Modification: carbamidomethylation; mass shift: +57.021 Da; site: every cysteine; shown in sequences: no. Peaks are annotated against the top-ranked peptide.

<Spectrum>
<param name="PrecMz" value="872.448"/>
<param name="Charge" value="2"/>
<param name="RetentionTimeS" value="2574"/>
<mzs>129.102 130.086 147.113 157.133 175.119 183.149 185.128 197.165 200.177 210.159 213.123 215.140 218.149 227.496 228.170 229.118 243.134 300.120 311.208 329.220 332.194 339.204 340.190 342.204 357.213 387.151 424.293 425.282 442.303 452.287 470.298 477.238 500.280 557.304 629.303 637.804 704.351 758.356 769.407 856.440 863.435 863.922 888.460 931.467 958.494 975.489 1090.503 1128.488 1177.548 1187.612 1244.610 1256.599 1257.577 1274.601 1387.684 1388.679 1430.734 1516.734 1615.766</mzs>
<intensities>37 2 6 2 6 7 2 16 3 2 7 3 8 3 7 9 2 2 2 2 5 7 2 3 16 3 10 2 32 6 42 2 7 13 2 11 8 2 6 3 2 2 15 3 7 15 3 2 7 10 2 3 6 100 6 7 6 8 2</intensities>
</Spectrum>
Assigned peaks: 129.102 y1-18 | 130.086 y1-17 | 147.113 y1 | 200.177 a2 | 210.159 b2-18 | 215.140 int EI-28 | 218.149 y2 | 228.170 b2 | 229.118 int VE | 243.134 int EI | 300.120 int PSD | 329.220 a3 | 332.194 y3 | 339.204 b3-18 | 340.190 b3-17 | 342.204 int VEI | 357.213 b3 | 387.151 int PSDS | 442.303 a4 | 452.287 b4-18 | 470.298 b4 | 500.280 y5 | 557.304 y6 | 637.804 y13(2+) | 769.407 b7 | 856.440 b8 | 863.435 prec-18(2+) | 888.460 y9 | 975.489 y10 | 1090.503 y11 | 1177.548 y12 | 1244.610 b12 | 1256.599 y13-18 | 1257.577 y13-17 | 1274.601 y13 | 1387.684 y14 | 1388.679 y14 iso1 | 1516.734 y15
Peptide: KVEIPSDSPSFGPANAK, probability 0.99
PTMs: none | Calculated mass: 1742.8839 Da | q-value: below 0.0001 | Order taken from the database: K1-V2, P9-F11, P13-A14

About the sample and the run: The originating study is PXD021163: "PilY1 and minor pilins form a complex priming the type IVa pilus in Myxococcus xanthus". The biological source of the sample is Myxococcus xanthus DK 1622. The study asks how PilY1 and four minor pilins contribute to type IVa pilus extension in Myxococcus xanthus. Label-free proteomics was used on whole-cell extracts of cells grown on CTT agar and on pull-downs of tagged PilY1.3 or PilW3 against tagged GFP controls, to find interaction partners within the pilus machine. Conditions of this sample: strain: DK1622 derivative. Digestion: trypsin. The experiment used Q Exactive as its mass spectrometer.